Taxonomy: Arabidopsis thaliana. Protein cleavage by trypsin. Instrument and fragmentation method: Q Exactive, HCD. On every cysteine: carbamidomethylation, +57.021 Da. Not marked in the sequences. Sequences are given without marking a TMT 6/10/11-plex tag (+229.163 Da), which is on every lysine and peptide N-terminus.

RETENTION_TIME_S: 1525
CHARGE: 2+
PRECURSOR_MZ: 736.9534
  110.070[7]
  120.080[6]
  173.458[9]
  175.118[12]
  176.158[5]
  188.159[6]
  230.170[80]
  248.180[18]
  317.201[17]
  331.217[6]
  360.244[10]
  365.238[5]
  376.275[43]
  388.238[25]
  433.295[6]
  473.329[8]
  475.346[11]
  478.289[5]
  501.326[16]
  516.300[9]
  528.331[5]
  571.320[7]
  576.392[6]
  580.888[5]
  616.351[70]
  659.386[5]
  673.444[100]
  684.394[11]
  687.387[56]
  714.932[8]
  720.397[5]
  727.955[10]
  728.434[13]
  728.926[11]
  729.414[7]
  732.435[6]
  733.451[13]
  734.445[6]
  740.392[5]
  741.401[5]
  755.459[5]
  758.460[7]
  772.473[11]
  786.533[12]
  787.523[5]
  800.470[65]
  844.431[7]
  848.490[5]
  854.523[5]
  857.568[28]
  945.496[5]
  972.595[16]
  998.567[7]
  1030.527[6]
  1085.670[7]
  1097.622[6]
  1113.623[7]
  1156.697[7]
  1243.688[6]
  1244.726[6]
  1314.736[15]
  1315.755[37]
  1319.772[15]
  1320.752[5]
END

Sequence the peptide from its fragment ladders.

With m/z 736.9534 and charge 2+, the precursor has a neutral mass of 1471.892 Da.

y series, C-terminal residue first, counted from water plus a proton (19.018):
y1 376.275: +357.257 = K(+229.16)
y2 475.346: +99.071 = V
y3 576.392: +101.046 = T
y4 673.444: +97.052 = P
y5 786.533: +113.089 = L/I
y6 857.568: +71.035 = A
y7 972.595: +115.027 = D
y8 1085.670: +113.075 = L/I
y9 1156.697: +71.027 = A
Going from the last y ion to the whole peptide (MH+): 316.20 = S with the terminal +229.16

b ladder, read from the N-terminal end, beginning with a proton (1.007):
b1 317.201: +316.194 = S with the terminal +229.16
b2 388.238: +71.037 = A
b3 501.326: +113.088 = L/I
b4 616.351: +115.025 = D
b5 687.387: +71.036 = A
b6 800.470: +113.083 = L/I
b8 998.567: +198.097 = a gap, perhaps P + T
b9 1097.622: +99.055 = V
The whole peptide (MH+ - H2O) lies 357.27 above the last b ion, matching K(+229.16)

The matched peptide reads SAIDALPTVK and has a calculated mass of 1471.902 Da. Telling L from I takes more than these masses.

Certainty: high
Interpreted peaks: 376.275 y1; 475.346 y2; 576.392 y3; 673.444 y4; 786.533 y5; 857.568 y6; 972.595 y7; 1085.670 y8; 1156.697 y9; 317.201 b1; 388.238 b2; 501.326 b3; 616.351 b4; 687.387 b5; 800.470 b6; 998.567 b8; 1097.622 b9; 478.289 y7-17^2; 360.244 a2; 473.329 a3; 772.473 a6; 727.955 prec-18^2; 728.434 prec-17^2; 230.170 tag ion